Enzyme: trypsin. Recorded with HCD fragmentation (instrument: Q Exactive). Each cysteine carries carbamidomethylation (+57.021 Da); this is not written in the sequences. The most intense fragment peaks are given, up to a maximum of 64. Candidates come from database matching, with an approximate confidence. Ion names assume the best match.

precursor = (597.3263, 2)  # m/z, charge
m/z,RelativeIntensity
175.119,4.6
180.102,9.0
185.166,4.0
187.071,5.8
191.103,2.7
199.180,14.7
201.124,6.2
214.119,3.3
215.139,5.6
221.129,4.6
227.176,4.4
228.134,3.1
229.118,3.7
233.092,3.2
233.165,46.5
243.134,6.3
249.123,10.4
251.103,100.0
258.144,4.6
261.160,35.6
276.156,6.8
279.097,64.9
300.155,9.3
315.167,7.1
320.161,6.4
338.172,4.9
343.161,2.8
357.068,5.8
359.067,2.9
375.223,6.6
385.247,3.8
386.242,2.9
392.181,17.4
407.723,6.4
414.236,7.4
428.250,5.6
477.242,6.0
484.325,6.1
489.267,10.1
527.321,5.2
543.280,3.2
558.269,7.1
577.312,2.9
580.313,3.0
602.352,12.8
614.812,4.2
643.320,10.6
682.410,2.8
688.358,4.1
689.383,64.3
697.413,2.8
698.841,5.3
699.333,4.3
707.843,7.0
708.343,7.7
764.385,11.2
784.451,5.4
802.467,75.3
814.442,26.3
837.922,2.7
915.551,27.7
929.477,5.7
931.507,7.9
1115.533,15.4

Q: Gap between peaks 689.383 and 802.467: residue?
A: The gap amounts to 113.084; the matching residue is leucine or isoleucine (L/I) at residue mass 113.084.

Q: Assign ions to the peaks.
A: 276.156 y(2)+, 375.223 y(3)+, 489.267 y(4)+, 602.352 y(5)+, 689.383 y(6)+, 802.467 y(7)+, 915.551 y(8)+, 279.097 b(2)+, 392.181 b(3)+, 258.144 y(2)-H2O+, 784.451 y(7)-H2O+, 251.103 a(2)+, 199.180 int. II-CO, 201.124 int. IS, 214.119 int. NV, 227.176 int. II, 228.134 int. LN, 229.118 int. VE, 315.167 int. SLN, 343.161 int. NVE, 414.236 int. SLNV, 428.250 int. ISLN

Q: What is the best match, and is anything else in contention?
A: DYIISLNVEK [99%]